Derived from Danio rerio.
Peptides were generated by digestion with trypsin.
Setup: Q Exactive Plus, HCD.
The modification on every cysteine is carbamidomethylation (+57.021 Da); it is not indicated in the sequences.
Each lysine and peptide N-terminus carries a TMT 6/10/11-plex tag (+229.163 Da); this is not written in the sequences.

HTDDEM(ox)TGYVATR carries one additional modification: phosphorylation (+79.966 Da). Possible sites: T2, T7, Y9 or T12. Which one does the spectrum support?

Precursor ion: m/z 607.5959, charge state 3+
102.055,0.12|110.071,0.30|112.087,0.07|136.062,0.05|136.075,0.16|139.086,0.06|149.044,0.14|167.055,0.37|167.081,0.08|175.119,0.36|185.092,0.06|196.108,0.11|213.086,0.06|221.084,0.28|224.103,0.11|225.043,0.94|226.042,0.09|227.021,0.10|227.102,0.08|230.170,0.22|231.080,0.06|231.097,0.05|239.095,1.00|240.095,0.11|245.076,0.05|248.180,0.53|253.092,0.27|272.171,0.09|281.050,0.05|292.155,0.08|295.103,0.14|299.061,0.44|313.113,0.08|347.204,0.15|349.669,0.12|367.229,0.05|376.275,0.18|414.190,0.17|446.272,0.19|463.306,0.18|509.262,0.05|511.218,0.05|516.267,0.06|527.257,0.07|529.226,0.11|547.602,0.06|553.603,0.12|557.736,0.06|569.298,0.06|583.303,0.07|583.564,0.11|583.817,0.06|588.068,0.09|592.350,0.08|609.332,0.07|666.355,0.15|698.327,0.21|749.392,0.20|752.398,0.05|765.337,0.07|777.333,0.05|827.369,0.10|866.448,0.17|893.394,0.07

The modification is assigned to T7: HTDDEM(ox)T(ph)GYVATR. Evidence: y5 at 609.332 and y6 at 666.355. Fits T7. Does not fit Y9. The evidence from b4++ at 349.669, b5++ at 414.190 and b4 at 698.327 fits T7 and not T2. Ion(s) y3 at 347.204, y4 at 446.272 and y6 at 666.355: match for T7, no match for T12.

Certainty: 99%
Peak labels:
- y1, 175.119
- y3, 347.204
- y4, 446.272
- y5, 609.332
- y6, 666.355
- b1, 367.229
- b3, 583.303
- b3++, 292.155
- b4, 698.327
- b4++, 349.669
- b5, 827.369
- b5++, 414.190
- y7-H3PO4, 749.392
- b7-H3PO4++, 529.226
- b8-H3PO4++, 557.736
- immonium E, 102.055
- immonium H, 110.071
- immonium R-NH3, 112.087
- immonium Y, 136.075
- intact tag, 230.170